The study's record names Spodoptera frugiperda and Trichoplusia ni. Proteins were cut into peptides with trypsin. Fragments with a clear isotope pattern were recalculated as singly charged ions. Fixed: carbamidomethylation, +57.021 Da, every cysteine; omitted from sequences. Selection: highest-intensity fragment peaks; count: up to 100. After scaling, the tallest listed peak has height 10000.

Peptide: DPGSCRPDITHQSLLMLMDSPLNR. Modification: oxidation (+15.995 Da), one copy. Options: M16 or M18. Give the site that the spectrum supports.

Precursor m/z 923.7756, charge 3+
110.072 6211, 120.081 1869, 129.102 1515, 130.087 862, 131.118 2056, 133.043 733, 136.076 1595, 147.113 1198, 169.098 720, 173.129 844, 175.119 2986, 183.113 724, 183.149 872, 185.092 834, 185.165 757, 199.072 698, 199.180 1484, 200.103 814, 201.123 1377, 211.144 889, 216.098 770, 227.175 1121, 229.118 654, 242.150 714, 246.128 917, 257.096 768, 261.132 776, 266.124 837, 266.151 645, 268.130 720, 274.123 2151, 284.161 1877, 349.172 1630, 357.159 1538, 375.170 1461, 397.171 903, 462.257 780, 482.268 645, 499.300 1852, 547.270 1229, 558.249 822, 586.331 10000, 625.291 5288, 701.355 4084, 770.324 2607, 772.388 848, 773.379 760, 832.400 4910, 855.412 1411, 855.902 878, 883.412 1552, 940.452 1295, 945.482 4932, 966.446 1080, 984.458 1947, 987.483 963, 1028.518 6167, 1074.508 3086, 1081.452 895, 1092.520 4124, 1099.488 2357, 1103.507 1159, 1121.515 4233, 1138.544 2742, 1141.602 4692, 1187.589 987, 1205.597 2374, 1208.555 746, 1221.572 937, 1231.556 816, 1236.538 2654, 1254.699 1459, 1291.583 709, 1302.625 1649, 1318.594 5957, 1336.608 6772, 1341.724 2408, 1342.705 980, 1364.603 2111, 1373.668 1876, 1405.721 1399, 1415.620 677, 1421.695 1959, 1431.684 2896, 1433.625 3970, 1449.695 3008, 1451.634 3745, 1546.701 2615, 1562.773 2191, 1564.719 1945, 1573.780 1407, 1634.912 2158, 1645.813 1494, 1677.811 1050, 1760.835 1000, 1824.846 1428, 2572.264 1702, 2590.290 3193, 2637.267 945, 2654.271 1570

M16 fits y7 at 832.400, y8 at 945.482 and b16 at 1824.846; the alternative, M18, fails to. DPGSCRPDITHQSLLM(ox)LMDSPLNR, with M16 as the site.

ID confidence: probable, 95%
Fragment ions: 586.331 is y5 | 1336.608 is a12 | 110.072 is immonium H | 1028.518 is y9-CH4SO | 945.482 is y8 | 832.400 is y7 | 1141.602 is y10-CH4SO | 1092.520 is y9 | 701.355 is y6 | 1433.625 is b13-H2O | 1451.634 is b13 | 2590.290 is y23-CH4SO | 1074.508 is y9-H2O | 175.119 is y1 | 1236.538 is b11 | 1546.701 is b14-H2O | 770.324 is b7 | 1341.724 is y12-CH4SO | 1205.597 is y10 | 1099.488 is b10 | 1364.603 is b12 | 1564.719 is b14 | 499.300 is y4 | 2654.271 is y23 | 1824.846 is b16 | 1405.721 is y12 | 1677.811 is b15 | 1760.835 is b16-CH4SO | 1187.589 is y10-H2O | 2637.267 is y23-NH3 | 185.092 is a2 | 558.249 is internal PGSCR | 1208.555 is a11 | 133.043 is immonium C(cam) | 482.268 is y4-NH3